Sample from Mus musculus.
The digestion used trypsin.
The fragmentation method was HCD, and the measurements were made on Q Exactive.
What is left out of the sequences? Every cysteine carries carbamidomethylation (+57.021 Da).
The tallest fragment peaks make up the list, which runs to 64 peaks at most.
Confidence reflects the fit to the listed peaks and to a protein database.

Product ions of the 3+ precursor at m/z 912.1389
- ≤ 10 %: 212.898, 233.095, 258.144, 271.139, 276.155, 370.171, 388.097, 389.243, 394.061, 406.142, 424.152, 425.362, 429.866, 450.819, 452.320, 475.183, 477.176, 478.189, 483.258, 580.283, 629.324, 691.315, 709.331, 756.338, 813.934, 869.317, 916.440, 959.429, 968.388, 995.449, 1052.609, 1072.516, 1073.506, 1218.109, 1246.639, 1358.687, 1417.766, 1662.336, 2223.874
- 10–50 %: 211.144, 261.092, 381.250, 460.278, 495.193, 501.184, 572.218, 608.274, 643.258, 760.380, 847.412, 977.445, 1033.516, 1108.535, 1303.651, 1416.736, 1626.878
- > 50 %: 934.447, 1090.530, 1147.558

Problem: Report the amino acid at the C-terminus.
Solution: Residue: lysine (K).

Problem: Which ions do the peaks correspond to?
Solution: 276.155 = y2+ | 389.243 = y3+ | 460.278 = y4+ | 760.380 = y7+ | 847.412 = y8+ | 934.447 = y9+ | 1033.516 = y10+ | 1090.530 = y11+ | 1147.558 = y12+ | 1246.639 = y13+ | 1303.651 = y14+ | 1416.736 = y15+ | 1626.878 = y17+ | 813.934 = y17++ | 261.092 = b2+ | 424.152 = b3+ | 495.193 = b4+ | 608.274 = b5+ | 709.331 = b6+ | 995.449 = b9+ | 1108.535 = b10+ | 258.144 = y2-H2O+ | 916.440 = y9-H2O+ | 1072.516 = y11-H2O+ | 1073.506 = y11-NH3+ | 406.142 = b3-H2O+ | 477.176 = b4-H2O+ | 691.315 = b6-H2O+ | 977.445 = b9-H2O+ | 233.095 = a2+ | 580.283 = a5+ | 211.144 = IP internal | 271.139 = GVGG internal | 381.250 = PIIG internal

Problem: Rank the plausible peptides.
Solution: EMYALTQGTIPIIGVGGVSSGQDALEK
Match probability: 99%
Close rivals: none in contention

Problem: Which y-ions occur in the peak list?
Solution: y2, y3, y4, y7, y8, y9, y10, y11, y12, y13, y14, y15 and y17.

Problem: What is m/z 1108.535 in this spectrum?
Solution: At m/z 1108.535: b10+, corresponding to the first 10 residues (EMYALTQGTI), charge 1+.

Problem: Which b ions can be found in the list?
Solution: b2, b3, b4, b5, b6, b9 and b10.

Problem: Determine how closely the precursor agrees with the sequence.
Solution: Computed m/z 912.1371, giving +2.0 ppm error.